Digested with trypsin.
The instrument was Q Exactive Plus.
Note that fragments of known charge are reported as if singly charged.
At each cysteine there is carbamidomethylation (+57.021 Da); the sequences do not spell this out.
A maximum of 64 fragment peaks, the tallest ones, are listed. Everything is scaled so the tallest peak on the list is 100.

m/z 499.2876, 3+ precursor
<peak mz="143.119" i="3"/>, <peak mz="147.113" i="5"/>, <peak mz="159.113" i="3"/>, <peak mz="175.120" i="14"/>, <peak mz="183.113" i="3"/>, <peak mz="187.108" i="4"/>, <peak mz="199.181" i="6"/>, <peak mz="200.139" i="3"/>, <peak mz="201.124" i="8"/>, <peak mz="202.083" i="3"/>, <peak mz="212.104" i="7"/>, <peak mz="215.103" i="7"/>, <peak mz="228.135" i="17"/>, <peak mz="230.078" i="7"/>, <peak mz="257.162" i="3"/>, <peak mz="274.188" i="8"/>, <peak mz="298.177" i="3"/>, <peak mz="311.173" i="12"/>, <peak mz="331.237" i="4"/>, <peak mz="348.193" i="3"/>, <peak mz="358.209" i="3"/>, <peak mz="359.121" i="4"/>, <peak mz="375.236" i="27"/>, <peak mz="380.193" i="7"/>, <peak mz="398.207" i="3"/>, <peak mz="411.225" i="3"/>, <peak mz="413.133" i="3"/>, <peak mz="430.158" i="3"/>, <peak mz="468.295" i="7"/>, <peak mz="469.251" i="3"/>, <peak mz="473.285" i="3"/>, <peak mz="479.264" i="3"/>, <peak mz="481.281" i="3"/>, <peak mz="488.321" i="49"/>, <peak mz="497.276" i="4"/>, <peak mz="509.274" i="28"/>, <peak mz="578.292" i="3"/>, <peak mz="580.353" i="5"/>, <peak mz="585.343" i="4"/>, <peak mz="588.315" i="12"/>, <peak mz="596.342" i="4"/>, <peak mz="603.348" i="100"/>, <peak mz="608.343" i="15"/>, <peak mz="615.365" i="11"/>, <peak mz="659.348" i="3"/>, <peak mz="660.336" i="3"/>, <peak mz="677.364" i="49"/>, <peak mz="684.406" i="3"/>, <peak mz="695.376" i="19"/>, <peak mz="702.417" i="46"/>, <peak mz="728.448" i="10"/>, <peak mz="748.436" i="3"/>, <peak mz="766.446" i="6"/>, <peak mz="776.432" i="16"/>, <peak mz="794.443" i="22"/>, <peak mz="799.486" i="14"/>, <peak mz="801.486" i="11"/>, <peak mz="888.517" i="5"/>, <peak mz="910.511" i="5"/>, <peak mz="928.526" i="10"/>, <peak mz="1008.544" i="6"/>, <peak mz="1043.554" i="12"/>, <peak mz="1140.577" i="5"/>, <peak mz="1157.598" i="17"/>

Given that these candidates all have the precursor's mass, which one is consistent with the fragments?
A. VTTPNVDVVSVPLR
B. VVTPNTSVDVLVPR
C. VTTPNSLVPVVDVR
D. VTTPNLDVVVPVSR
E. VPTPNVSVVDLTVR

E
b and y ions with a match: 2 for A, 1 for B, 4 for C, 2 for D and 14 for E.

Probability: 98%
Labelled peaks:
175.120 y1
274.188 y2
375.236 y3
488.321 y4
603.348 y5
702.417 y6
801.486 y7
888.517 y8
298.177 b3
509.274 b5
608.343 b6
695.376 b7
794.443 b8
1008.544 b10
257.162 y2-NH3
358.209 y3-NH3
585.343 y5-H2O
684.406 y6-H2O
677.364 b7-H2O
776.432 b8-H2O
481.281 a5
766.446 a8
159.113 internal VS-CO
183.113 internal TV-H2O
187.108 internal VS
201.124 internal TV
212.104 internal PN
215.103 internal VD
311.173 internal PNV
398.207 internal PNVS
497.276 internal PNVSV
596.342 internal PNVSVV